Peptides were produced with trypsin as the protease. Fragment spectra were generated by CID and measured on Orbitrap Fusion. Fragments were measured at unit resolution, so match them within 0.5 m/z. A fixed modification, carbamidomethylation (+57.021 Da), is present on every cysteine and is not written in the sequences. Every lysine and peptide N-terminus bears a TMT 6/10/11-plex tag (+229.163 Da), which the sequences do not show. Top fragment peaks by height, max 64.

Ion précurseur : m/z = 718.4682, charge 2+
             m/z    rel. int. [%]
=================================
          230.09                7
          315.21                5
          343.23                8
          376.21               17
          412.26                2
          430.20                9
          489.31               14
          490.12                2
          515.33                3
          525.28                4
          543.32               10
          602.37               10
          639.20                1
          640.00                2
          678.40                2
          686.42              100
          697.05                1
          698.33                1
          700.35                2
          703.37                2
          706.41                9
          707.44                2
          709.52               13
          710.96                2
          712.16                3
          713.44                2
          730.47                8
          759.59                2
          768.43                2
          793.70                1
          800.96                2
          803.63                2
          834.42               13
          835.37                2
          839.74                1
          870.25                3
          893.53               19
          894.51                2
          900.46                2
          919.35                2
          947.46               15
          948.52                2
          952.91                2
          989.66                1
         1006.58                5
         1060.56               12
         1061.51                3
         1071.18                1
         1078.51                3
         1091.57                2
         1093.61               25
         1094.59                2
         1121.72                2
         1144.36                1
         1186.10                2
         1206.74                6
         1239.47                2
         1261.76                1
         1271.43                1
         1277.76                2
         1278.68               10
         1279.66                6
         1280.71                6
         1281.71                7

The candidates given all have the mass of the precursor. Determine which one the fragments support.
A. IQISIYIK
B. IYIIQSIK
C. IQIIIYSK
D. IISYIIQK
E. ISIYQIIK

E, sequence ISIYQIIK. b and y ions matched to peaks: 6 for A, 6 for B, 5 for C, 8 for D and 14 for E.

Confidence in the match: very high
Peak assignments:
a1	315.21
b1	343.23
y1	376.21
b2	430.20
y2	489.31
y2 isotope	490.12
a3	515.33
b3-H2O	525.28
b3	543.32
y3	602.37
b4	706.41
b4 isotope	707.44
parent-H2O 2+	709.52
y4	730.47
b5	834.42
b5 isotope	835.37
y5	893.53
y5 isotope	894.51
b6	947.46
b6 isotope	948.52
y6	1006.58
b7	1060.56
b7 isotope	1061.51
y7	1093.61
y7 isotope	1094.59